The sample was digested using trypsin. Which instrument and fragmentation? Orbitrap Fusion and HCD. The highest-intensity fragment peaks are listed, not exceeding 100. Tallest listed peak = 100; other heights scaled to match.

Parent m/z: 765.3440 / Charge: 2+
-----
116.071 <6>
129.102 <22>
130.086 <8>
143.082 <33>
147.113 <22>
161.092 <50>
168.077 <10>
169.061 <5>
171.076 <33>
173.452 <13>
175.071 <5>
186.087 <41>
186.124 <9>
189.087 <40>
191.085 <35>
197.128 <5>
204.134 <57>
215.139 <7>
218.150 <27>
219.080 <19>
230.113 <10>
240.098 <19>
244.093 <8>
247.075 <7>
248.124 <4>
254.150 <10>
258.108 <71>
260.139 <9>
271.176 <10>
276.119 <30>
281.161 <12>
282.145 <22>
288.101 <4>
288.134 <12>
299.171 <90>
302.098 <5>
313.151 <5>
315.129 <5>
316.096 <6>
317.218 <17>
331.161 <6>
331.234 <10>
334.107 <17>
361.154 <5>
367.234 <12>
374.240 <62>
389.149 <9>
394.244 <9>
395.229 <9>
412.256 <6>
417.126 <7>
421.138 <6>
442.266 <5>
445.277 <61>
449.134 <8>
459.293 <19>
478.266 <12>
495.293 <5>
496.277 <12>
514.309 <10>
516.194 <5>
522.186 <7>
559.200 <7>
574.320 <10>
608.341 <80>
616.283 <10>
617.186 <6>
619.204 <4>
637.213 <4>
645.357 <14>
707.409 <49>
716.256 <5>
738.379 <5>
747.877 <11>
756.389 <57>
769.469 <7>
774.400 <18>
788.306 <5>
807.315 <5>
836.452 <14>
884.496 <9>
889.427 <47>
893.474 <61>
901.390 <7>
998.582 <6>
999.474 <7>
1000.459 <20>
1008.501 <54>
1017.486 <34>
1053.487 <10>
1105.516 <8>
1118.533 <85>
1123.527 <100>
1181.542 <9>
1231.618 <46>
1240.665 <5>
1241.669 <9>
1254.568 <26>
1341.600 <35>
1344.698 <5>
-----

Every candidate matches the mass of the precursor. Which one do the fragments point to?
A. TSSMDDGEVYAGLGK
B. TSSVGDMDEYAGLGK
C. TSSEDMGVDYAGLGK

A, that is, TSSMDDGEVYAGLGK. Series b and y, matched ions: 17 for A, 10 for B and 11 for C.

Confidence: confident, 99%
Fragment ions: 129.10 y(1)-H2O, 130.09 y(1)-NH3, 147.11 y(1), 161.09 a(2), 171.08 b(2)-H2O, 175.07 int(SS), 186.12 y(2)-H2O, 189.09 b(2), 191.09 int(SM-CO), 204.13 y(2), 219.08 int(SM), 247.08 int(MD), 248.12 a(3), 258.11 b(3)-H2O, 276.12 b(3), 299.17 int(AGLG), 302.10 int(DGE), 316.10 int(SMD-H2O), 317.22 y(3), 334.11 int(SMD), 374.24 y(4), 389.15 b(4)-H2O, 417.13 int(DDGE), 421.14 int(SSMD), 445.28 y(5), 449.13 int(SMDD), 522.19 b(5), 608.34 y(6), 619.20 b(6)-H2O, 637.21 b(6), 707.41 y(7), 836.45 y(8), 893.47 y(9), 1008.50 y(10), 1105.52 y(11)-H2O, 1123.53 y(11), 1254.57 y(12), 1341.60 y(13)